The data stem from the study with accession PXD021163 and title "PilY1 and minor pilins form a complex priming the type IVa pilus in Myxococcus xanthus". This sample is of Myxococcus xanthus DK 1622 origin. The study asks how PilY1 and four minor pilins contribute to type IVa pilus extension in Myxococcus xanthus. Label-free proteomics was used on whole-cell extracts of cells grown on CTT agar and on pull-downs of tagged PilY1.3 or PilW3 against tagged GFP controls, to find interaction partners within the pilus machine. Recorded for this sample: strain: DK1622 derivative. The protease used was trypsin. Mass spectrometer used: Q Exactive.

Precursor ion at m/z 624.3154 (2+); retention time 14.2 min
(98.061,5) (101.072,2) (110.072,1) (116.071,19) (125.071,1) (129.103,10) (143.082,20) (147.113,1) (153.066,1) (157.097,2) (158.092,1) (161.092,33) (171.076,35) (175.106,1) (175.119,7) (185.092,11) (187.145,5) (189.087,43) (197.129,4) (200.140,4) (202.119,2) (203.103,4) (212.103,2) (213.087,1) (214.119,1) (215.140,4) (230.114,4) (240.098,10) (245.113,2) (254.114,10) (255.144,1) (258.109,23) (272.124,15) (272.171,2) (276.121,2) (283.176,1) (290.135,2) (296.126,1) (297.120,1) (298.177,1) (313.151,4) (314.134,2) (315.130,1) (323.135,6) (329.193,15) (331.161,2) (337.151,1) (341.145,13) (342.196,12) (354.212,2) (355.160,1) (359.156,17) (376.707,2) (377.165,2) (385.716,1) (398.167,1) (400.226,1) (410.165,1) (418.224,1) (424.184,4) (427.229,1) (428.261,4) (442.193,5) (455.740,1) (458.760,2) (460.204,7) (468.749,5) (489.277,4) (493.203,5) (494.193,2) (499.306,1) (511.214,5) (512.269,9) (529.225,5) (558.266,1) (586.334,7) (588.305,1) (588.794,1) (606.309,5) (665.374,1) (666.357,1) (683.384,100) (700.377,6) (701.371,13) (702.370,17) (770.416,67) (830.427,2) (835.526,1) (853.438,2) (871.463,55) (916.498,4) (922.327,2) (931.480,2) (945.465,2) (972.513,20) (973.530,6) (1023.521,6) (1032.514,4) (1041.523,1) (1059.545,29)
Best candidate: STSTTSPSAVGPR (0.99)
Modified residues: none | Monoisotopic mass: 1246.6153 Da | Matched intensity: 68% | Bond coverage: 10 of 12 | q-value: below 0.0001 | Protein: Esterase (MXAN_7013, Q1CWU7) | Neutral mass: 1246.616 Da
Fragment matches: 683.384 is y7, 770.416 is y8, 871.463 is y9, 189.087 is b2, 171.076 is b2-H2O, 161.092 is a2, 1059.545 is y11, 258.109 is b3-H2O, 972.513 is y10, 359.156 is b4-H2O, 329.193 is y3, 272.124 is internal-SPS, 342.196 is y7^2, 185.092 is internal-SP, 129.103 is internal-VG-CO, 254.114 is internal-SPS-H2O, 586.334 is y6, 175.119 is y1, 460.204 is b5-H2O, 203.103 is internal-TT, 428.261 is y4, 157.097 is internal-VG, 376.707 is y8-H2O^2, 272.171 is y2, 276.121 is b3, 290.135 is internal-TST, 377.165 is b4, 385.716 is y8^2, 158.092 is y1-NH3, 665.374 is y7-H2O, 666.357 is y7-NH3, 427.229 is y9-H2O^2, 175.106 is internal-TT-CO, 255.144 is y2-NH3